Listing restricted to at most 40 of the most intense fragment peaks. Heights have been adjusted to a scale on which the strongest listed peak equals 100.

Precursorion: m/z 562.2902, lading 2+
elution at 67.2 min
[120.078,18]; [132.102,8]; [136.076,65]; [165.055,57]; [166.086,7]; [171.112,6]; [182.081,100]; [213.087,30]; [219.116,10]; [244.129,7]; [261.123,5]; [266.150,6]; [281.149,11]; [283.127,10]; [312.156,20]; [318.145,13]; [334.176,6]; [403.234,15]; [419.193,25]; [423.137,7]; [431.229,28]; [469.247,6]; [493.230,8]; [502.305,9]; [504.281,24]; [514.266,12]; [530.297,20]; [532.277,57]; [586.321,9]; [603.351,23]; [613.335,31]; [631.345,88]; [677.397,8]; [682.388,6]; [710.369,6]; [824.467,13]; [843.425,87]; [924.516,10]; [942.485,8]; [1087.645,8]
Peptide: TPYGIVPDVY
Reliability: near certain
Modified residues: none
Elemental formula: C54H78N10O16
Calculated monoisotopic mass: 1122.5597 Da
Intensity explained: 75%
Backbone bonds with an ion: 5 of 9
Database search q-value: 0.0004
Source protein: Dual specificity protein phosphatase 14 (DUSP14, O95147)
Location: 176-185
Protein's organism: Homo sapiens
Measured neutral mass: 1122.566 Da
Stretches of unproven order: T1-G4, P7-D8
Peak annotations:
Y immonium	136.08
a2	171.11
y1	182.08
internal-PD	213.09
internal-PY	261.12
y2	281.15
internal-VPD	312.16
internal-PYG	318.15
a3	334.18
b4	419.19
internal-PYGI	431.23
y4	493.23
a5	504.28
b5-18	514.27
internal-PYGIV	530.30
b5	532.28
a6	603.35
b6-18	613.34
b6	631.35
b8	843.43
b9	942.49

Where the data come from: The biological material was derived from Homo sapiens. Sample details: strain: C1R.B*35:01; material: B-lymphoblastoid cells; genotype: transfected with HLA-B*35:01; treatment: uninfected; extract: HLA class I peptides immunopurified with W6/32 antibody; fraction: pool 4. Enzyme: none (no digestion step). Measurements were performed with Q Exactive as the instrument.